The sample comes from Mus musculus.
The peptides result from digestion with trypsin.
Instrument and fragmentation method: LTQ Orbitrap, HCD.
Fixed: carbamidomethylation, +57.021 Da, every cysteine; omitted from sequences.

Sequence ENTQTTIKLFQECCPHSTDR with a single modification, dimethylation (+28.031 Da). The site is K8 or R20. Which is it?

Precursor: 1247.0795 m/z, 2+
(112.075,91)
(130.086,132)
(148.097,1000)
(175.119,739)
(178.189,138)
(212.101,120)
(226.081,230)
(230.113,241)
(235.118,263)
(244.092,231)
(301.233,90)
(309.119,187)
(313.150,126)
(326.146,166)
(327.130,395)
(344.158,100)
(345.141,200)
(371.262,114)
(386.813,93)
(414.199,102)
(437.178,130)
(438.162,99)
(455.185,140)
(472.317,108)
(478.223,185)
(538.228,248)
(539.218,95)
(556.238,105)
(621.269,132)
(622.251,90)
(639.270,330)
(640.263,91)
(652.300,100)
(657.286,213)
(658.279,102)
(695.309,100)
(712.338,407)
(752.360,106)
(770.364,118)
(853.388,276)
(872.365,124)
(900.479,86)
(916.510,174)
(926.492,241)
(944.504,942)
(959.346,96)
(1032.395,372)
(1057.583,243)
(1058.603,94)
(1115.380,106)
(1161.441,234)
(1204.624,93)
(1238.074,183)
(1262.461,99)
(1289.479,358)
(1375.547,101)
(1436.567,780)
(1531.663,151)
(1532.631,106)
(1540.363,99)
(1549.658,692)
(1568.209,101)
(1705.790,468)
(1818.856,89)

K8 is the site: ENTQTTIK[Dimethyl]LFQECCPHSTDR. Looking at y1 at 175.119, b8 at 944.504 and y11 at 1436.567, the match is with K8, not with R20.

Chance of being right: 90%
Peak annotations:
m/z 175.119: y1
m/z 212.101: int. TQ-H2O
m/z 226.081: b2-H2O
m/z 230.113: int. TQ
m/z 235.118: int. PH
m/z 244.092: b2
m/z 326.146: int. HST
m/z 327.130: b3-H2O
m/z 344.158: int. NTQ
m/z 345.141: b3
m/z 371.262: int. TIK[Dimethyl]
m/z 455.185: b4-H2O
m/z 478.223: y4
m/z 538.228: int. PHSTD
m/z 556.238: b5-H2O
m/z 657.286: b6-H2O
m/z 695.309: y6-NH3
m/z 712.338: y6
m/z 770.364: b7-H2O
m/z 853.388: y13²⁺
m/z 872.365: y7
m/z 916.510: a8
m/z 926.492: b8-H2O
m/z 944.504: b8
m/z 1032.395: y8
m/z 1057.583: b9
m/z 1161.441: y9
m/z 1238.074: prec-H2O²⁺
m/z 1289.479: y10
m/z 1436.567: y11
m/z 1532.631: y12-NH3
m/z 1549.658: y12
m/z 1705.790: y13
m/z 1818.856: y14